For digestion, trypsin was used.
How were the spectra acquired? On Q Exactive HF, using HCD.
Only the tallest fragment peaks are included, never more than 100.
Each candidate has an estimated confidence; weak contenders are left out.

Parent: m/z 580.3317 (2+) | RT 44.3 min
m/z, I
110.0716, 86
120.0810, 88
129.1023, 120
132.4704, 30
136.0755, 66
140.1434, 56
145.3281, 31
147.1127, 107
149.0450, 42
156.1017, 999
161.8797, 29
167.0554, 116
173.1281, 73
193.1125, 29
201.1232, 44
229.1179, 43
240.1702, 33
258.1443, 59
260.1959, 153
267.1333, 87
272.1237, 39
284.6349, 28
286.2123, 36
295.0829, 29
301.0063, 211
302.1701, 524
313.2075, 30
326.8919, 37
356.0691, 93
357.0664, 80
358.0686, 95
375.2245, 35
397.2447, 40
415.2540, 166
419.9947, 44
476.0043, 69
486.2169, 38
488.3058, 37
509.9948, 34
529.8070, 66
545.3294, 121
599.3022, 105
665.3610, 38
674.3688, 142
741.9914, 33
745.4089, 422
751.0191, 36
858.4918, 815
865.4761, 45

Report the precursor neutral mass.
First m/z − 1.00728, then × 2: 1158.649 Da.

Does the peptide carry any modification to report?
Yes, the peptide is modified: lactylation on K2.

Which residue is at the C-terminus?
Lysine (K)

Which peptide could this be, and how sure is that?
TK(lac)LAEGLDLK
How sure: 90%

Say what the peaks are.
147.11 y1; 260.20 y2; 375.22 y3; 488.31 y4; 545.33 y5; 674.37 y6; 745.41 y7; 858.49 y8; 529.81 y9^2+; 302.17 b2; 415.25 b3; 129.10 y1-H2O; 397.24 b3-H2O; 201.12 internal LD-CO; 229.12 internal LD